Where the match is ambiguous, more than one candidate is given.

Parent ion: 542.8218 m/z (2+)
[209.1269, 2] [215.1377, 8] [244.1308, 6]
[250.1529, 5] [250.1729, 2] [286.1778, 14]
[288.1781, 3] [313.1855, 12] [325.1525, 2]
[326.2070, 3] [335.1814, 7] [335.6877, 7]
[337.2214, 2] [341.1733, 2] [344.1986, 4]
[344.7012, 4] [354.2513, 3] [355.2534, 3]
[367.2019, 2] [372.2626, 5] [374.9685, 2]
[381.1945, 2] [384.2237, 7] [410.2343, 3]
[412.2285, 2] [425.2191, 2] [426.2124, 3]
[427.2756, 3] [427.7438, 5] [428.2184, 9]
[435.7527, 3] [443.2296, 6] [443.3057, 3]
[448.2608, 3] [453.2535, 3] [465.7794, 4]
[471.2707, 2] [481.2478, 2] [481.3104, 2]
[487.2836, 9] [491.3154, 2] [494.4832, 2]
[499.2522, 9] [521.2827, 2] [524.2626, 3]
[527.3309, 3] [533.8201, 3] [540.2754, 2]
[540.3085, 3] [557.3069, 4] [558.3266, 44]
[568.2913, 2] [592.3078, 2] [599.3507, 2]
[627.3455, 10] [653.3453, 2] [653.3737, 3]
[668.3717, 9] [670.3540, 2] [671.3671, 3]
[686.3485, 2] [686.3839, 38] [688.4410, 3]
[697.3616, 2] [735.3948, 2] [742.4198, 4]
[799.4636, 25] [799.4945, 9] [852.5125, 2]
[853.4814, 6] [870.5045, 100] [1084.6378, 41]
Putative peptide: TIALQADKPK (confidence 0.99)
Molecular formula: C48H85N13O15
Calculated monoisotopic mass: 1083.6288 Da
Intensity explained: 67%
Bonds covered: 6 of 9
Protein's organism: Caulobacter vibrioides
Stretches of unproven order: T1-I2, K8-K10
Marked peaks: y8 = 870.50 | y5 = 558.33 | precursor = 1084.64 | y6 = 686.38 | y7 = 799.46 | b3 = 286.18 | int. ALQ = 313.19 | y4 = 487.28 | y6-H2O = 668.37 | b2 = 215.14 | y6-NH3^2 = 335.18 | int. ALQA = 384.22 | int. DK = 244.13 | y8-NH3 = 853.48 | y3 = 372.26 | precursor-H2O^2 = 533.82 | y8^2 = 435.75 | y5-H2O = 540.31 | y3-H2O = 354.25

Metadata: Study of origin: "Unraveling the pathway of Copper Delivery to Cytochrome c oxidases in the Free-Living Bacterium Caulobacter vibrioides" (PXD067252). The biological material was derived from Caulobacter vibrioides NA1000. Sample details: strain: NA1000; material: whole cells. The sample was digested using trypsin. Spectra from timsTOF Pro.